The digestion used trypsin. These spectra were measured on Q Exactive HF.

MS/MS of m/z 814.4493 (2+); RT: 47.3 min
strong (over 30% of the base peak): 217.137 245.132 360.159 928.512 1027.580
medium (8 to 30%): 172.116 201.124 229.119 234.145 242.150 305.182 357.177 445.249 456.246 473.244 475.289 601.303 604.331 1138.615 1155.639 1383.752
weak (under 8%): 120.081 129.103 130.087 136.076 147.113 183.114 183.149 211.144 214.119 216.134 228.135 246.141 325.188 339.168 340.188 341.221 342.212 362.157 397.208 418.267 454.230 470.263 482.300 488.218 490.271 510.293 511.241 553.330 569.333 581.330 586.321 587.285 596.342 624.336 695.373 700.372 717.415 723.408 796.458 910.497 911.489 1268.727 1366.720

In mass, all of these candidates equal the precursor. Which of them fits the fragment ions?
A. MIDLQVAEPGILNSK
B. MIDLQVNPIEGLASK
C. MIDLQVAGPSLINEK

Answer: B

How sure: very strong
Peak assignments:
y1-18: 129.103
y1-17: 130.087
y1: 147.113
internal-PI-28: 183.149
internal-ID-28: 201.124
internal-PI: 211.144
internal-VN: 214.119
y2-18: 216.134
a2: 217.137
internal-QV: 228.135
internal-ID: 229.119
y2: 234.145
internal-LQ: 242.150
b2: 245.132
y3: 305.182
internal-NPI: 325.188
internal-PIE: 340.188
internal-LQV: 341.221
internal-DLQ: 357.177
b3: 360.159
internal-PIEG: 397.208
y4: 418.267
a4: 445.249
internal-NPIE: 454.230
y9-17(2+): 456.246
internal-IDLQ: 470.263
b4: 473.244
y5: 475.289
internal-PIEGL: 510.293
internal-PIEGLA: 581.330
y6-18: 586.321
b5: 601.303
y6: 604.331
b6: 700.372
y7: 717.415
y8-18: 796.458
y9-18: 910.497
y9-17: 911.489
y9: 928.512
y10: 1027.580
y11-17: 1138.615
y11: 1155.639
y12: 1268.727
y13-17: 1366.720
y13: 1383.752